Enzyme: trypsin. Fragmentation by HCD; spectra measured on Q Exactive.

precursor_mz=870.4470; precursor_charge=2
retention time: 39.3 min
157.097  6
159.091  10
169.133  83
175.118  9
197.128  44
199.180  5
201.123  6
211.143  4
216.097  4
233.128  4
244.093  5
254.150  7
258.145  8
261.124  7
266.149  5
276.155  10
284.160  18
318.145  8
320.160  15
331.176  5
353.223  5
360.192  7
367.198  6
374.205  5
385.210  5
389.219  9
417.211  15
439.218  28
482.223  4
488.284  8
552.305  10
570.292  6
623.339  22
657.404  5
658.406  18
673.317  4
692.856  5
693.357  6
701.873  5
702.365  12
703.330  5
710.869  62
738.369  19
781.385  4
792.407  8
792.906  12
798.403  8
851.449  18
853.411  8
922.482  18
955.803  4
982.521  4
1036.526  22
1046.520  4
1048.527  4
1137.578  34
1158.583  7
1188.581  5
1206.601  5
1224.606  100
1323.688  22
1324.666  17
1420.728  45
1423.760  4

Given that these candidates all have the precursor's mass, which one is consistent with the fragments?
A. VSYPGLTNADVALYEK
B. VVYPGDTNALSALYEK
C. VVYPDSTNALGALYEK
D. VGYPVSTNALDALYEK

Best fit: D
Matches among the b and y ions: 5 for A, 6 for B, 5 for C and 18 for D.

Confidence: very high, 99%
Matched peaks: y2+ = 276.155, y3+ = 439.218, y4+ = 552.305, y5+ = 623.339, y6+ = 738.369, y7+ = 851.449, y8+ = 922.482, y9+ = 1036.526, y10+ = 1137.578, y11+ = 1224.606, y12+ = 1323.688, y13+ = 1420.728, y13++ = 710.869, y14++ = 792.407, b2+ = 157.097, b3+ = 320.160, b4+ = 417.211, b12+ = 1188.581, y2-H2O+ = 258.145, y11-H2O+ = 1206.601, a4+ = 389.219, internal PV-CO = 169.133, internal PV = 197.128, internal TN = 216.097, internal YP-CO = 233.128, internal YP = 261.124, internal PVS-H2O = 266.149, internal PVS = 284.160, internal GYP = 318.145, internal YPV = 360.192, internal PVST = 385.210, y14++ M+1 = 792.906